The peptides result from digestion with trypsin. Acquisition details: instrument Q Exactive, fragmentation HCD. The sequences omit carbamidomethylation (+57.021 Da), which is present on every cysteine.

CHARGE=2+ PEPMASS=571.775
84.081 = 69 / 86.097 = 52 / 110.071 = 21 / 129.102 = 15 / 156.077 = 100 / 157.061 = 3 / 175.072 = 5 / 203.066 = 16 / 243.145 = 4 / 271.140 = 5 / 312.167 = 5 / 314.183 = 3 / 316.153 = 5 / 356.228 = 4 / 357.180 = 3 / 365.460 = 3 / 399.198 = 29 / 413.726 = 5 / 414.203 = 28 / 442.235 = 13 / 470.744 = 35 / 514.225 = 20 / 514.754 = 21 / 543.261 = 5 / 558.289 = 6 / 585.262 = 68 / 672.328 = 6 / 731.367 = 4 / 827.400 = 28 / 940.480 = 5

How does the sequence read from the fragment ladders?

The precursor m/z of 571.775 at charge 2+ translates to a neutral mass of 1141.535 Da.

Reading from the C-terminal end, the y series starts at water plus a proton (19.018):
y1 156.077: +137.059 = H
y? 312.167: +156.090 = a mass that would fit R, or G + V
y? 399.198: +87.031 = S
y? 514.225: +115.027 = D
y? 585.262: +71.037 = A
y? 827.400: +242.138 = a mass that would fit E + L/I, or K + N
y? 940.480: +113.080 = L/I
From the end of the y ladder to the whole peptide (MH+): 202.06 = a mass that would fit A + M, or D + S

b ladder, starting at 1.007 for a proton, read from the N-terminus:
b2 203.066: +202.059 = a mass that would fit A + M, or D + S
b3 316.153: +113.087 = L/I
b? 558.289: +242.136 = a mass that would fit E + L/I, or K + N

These steps get as far as [202.059]L[242.136]ADS[156.090]H, leaving the gaps open. I and L are not distinguished.

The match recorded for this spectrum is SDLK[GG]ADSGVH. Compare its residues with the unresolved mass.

- SD: calculated 202.059, observed 202.059
- K[GG]: calculated 242.138, observed 242.136
- GV: calculated 156.090, observed 156.090
Whole peptide: calculated 1141.536 Da, measured 1141.535.

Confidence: 99%
Peaks accounted for: L/I immonium 86.097 | H immonium 110.071 | y1 156.077 | a2 175.072 | b2 203.066 | y3 312.167 | K[GG]A internal 314.183 | b3 316.153 | LK[GG] internal 356.228 | y4 399.198 | y7++ 414.203 | y8++ 470.744 | y5 514.225 | b4 558.289 | y6 585.262 | y7 827.400 | y8 940.480